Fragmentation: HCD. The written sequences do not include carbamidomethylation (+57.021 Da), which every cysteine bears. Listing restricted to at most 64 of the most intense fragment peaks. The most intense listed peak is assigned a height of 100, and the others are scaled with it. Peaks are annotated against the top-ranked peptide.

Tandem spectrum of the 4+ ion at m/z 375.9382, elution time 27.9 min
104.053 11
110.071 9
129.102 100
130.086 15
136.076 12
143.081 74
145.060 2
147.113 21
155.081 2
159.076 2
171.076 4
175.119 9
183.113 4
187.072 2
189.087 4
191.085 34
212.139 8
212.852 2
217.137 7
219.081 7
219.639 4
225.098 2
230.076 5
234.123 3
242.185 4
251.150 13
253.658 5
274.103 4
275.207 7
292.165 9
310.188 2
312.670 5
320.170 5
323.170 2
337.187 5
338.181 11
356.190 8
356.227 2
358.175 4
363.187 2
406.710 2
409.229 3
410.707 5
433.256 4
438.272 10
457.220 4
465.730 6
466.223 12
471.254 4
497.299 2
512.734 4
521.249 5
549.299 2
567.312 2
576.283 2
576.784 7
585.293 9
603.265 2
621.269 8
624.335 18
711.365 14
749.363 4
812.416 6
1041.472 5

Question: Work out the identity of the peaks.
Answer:
| m/z | ion |
|---|---|
| 147.113 | y1 |
| 275.207 | y2 |
| 438.272 | y3 |
| 219.639 | y3++ |
| 567.312 | y4 |
| 624.335 | y5 |
| 312.670 | y5++ |
| 711.365 | y6 |
| 356.190 | y6++ |
| 812.416 | y7 |
| 406.710 | y7++ |
| 1041.472 | y9 |
| 521.249 | y9++ |
| 585.293 | y10++ |
| 219.081 | b2 |
| 129.102 | y1-H2O |
| 130.086 | y1-NH3 |
| 549.299 | y4-H2O |
| 512.734 | y9-NH3++ |
| 576.283 | y10-H2O++ |
| 576.784 | y10-NH3++ |
| 191.085 | a2 |
| 274.103 | internal SGE |
| 356.227 | internal IKN |
| 358.175 | internal KND |
| 471.254 | internal IKND |
| 104.053 | Imm-M |
| 136.076 | Imm-Y |

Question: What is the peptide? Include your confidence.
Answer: SMIKNDTSGEYKK - 99%

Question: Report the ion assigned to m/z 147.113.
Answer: m/z 147.113 corresponds to y1, i.e. the last residue (K), charge 1+.

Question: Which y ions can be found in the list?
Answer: y1, y2, y3, y4, y5, y6, y7, y9 and y10.

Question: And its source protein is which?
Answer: Annexin A6 (ANXA6, P08133), residues 303 to 315.

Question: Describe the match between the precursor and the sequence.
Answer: Error in ppm: -3.5 (calculated m/z 375.9395).